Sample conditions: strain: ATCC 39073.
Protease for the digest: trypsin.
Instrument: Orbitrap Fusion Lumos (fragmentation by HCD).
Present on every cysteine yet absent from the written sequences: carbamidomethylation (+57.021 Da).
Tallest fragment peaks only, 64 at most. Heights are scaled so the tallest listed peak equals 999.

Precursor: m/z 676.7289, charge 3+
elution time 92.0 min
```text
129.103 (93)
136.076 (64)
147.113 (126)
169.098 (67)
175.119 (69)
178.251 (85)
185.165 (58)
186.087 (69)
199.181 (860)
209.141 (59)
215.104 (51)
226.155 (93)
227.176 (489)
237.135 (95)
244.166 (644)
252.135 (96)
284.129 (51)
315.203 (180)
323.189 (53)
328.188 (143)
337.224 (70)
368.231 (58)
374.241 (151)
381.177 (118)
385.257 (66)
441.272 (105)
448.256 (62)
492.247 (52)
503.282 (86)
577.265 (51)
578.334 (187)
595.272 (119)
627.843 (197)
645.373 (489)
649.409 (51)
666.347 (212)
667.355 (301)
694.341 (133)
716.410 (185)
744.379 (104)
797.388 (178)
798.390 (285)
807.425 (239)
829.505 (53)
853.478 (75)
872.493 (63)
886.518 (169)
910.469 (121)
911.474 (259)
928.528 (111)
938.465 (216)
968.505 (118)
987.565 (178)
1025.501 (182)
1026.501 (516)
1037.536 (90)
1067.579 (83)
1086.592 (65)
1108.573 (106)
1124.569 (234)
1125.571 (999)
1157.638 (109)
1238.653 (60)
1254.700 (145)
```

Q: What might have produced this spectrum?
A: HVLVEVPPGITGLAPYPLR
Posterior probability: 99%
Other possibilities: none

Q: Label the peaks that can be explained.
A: 136.076 (immonium Y), 175.119 (y1), 209.141 (a2), 237.135 (b2), 323.189 (y5++), 368.231 (y3-NH3), 385.257 (y3), 578.334 (b5), 645.373 (y5), 716.410 (y6), 886.518 (y8), 928.528 (b9), 987.565 (y9)
Likely interfering peptide: LIVDLMYEGGIK [z=2] - 147.113 (y1), 227.176 (b2), 374.241 (y4), 441.272 (b4), 503.282 (y5), 666.347 (y6), 797.388 (y7), 910.469 (y8), 1025.501 (y9), 1124.569 (y10)